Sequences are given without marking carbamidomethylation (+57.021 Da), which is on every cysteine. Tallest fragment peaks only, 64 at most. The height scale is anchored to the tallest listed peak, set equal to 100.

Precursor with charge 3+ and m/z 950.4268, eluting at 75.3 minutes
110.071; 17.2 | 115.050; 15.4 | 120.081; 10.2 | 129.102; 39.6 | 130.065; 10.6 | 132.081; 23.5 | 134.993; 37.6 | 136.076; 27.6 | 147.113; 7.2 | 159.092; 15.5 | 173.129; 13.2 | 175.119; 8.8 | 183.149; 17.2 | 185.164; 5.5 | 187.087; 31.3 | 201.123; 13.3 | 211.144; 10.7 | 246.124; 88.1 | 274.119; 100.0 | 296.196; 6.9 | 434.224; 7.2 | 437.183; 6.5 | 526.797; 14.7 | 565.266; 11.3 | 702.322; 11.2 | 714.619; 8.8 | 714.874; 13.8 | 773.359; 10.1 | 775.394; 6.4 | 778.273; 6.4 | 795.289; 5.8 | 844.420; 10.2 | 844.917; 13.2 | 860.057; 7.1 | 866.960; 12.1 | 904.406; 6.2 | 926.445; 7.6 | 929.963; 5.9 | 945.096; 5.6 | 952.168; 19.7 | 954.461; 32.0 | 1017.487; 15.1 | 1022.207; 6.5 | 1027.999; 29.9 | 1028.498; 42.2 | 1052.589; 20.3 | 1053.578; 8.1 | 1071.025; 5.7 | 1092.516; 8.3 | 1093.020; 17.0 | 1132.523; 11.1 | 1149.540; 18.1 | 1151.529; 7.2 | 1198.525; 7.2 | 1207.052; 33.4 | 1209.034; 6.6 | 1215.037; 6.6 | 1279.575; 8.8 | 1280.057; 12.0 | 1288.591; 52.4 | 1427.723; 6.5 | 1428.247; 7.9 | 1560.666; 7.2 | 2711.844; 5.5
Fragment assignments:
Imm-H	110.071
Imm-F	120.081
y2-NH3^2+	130.065
Imm-Y	136.076
Imm-W	159.092
a2	246.124
b2	274.119
y4	434.224
b3	437.183
y5	565.266
y6	702.322
y7	773.359
b6-NH3	778.273
b6	795.289
y15^2+	844.420
y15^2+ isotope	844.917
y8	904.406
y17^2+	954.461
y9	1017.487
y18^2+	1027.999
y18^2+ isotope	1028.498
y19^2+	1092.516
y19^2+ isotope	1093.020
y10	1132.523
y20^2+	1149.540
y21-NH3^2+	1198.525
y21^2+	1207.052
y22-H2O^2+	1279.575
y22-NH3^2+	1280.057
y22^2+	1288.591
Peptide: SWYDNEFGYSNRVVDLMAHMASKE (0.99)
Elemental formula: C125H181N33O40S2 | Monoisotopic mass: 2848.2585 Da | Error: +0.0 ppm | Cleavages seen: 14 of 23 | Protein match: Glyceraldehyde-3-phosphate dehydrogenase (GAPDH, P04406) | Residues: 312-335 | Observed mass: 2848.259 Da | Order not fixed by the main ion series: S1-W2, G8-Y9, S10-V14, A21-E24

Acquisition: Species: Homo sapiens. Conditions of this sample: run type: fraction series; material: ureter tissue; clinical group: healthy; extract: whole tissue protein extract, OFFGel isoelectric focusing prefractionation, tryptic digest; method: Q Exactive, 120 min reversed-phase gradient, DDA; fraction: OFFGel fraction 2. Acquired with HCD fragmentation.